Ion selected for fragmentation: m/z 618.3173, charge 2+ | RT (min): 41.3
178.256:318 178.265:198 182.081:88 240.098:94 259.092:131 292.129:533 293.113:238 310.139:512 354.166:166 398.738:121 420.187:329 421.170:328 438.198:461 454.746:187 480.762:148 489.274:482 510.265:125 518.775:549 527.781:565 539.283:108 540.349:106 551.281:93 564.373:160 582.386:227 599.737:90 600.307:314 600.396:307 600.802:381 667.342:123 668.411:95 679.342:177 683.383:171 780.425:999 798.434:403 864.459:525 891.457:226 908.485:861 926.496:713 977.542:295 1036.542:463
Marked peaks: 182.081 -> y1 +Y, 310.139 -> y2 +Q, 438.198 -> y3 +Q, 551.281 -> y4 +I, 679.342 -> y5 +Q, 864.459 -> y7 +GK, 977.542 -> y8 +L, 489.274 -> y8(2+), 259.092 -> b2 +EE, 798.434 -> b7, 926.496 -> b8 +Q, 527.781 -> b9(2+) +Q, 292.129 -> y2-H2O, 293.113 -> y2-NH3, 420.187 -> y3-H2O, 421.170 -> y3-NH3, 480.762 -> y8-NH3(2+), 354.166 -> b3-H2O, 539.283 -> b5-H2O, 667.342 -> b6-H2O, 780.425 -> b7-H2O, 908.485 -> b8-H2O, 454.746 -> b8-H2O(2+), 1036.542 -> b9-H2O, 518.775 -> b9-H2O(2+)
Shortlist:
- EELGKQIQQY | 0.99
Monoisotopic mass: 1234.6194 Da
Error: +0.6 ppm
Intensity explained: 76%
Bond coverage: 7 of 9
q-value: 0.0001
Protein match: Heat shock 70 kDa protein 4 (HSPA4, P34932)
Organism: Homo sapiens
Neutral mass: 1234.620 Da
Residues the ladder does not order: G4-K5

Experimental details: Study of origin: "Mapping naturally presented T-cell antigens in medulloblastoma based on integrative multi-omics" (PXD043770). Sampled organism(s): Homo sapiens. The sample: material: brain tumor tissue; clinical group: medulloblastoma; extract: HLA class I immunoprecipitation (W6/32). Prep note: protease digestion skipped. Instrument = Orbitrap Fusion Lumos; fragmentation = CID.